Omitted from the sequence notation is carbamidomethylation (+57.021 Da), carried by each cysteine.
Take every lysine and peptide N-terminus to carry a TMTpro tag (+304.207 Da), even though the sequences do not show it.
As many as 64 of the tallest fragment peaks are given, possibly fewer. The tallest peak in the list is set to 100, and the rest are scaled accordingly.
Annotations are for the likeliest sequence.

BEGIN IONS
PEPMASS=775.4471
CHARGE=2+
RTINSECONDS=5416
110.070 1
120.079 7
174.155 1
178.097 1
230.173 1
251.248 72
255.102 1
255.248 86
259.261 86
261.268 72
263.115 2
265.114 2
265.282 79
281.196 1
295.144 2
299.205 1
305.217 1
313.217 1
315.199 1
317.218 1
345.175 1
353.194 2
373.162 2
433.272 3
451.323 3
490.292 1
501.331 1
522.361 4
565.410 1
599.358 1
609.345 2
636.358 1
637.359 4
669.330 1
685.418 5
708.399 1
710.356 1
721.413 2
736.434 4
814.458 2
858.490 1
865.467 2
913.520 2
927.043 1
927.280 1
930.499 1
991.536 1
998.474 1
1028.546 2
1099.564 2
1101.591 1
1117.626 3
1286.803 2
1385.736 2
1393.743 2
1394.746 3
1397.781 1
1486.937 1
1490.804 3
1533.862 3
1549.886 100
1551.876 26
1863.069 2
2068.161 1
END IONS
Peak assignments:
  451.323 y1
  522.361 y2
  685.418 y3
  814.458 y4
  913.520 y5
  1117.626 y7
  433.272 b1
  490.292 b2
  637.359 b3
  736.434 b4
  865.467 b5
  1028.546 b6
  1099.564 b7
  1549.886 prec
  120.079 imm(F)
Proposed peptides:
#1 QGFVEYAK [0.90]
PTMs: only the fixed ones
Observed mass: 1548.880 Da
Order not fixed by the main ion series: none

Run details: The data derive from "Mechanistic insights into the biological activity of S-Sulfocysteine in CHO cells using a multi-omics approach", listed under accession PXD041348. Source organism: Cricetulus griseus. Sample details: run type: fraction series; strain: CHO-K1 GS; material: cells; extract: tryptic peptides, high pH reversed-phase fraction; fraction: fraction 3. The protease used was trypsin. The data come from timsTOF Pro.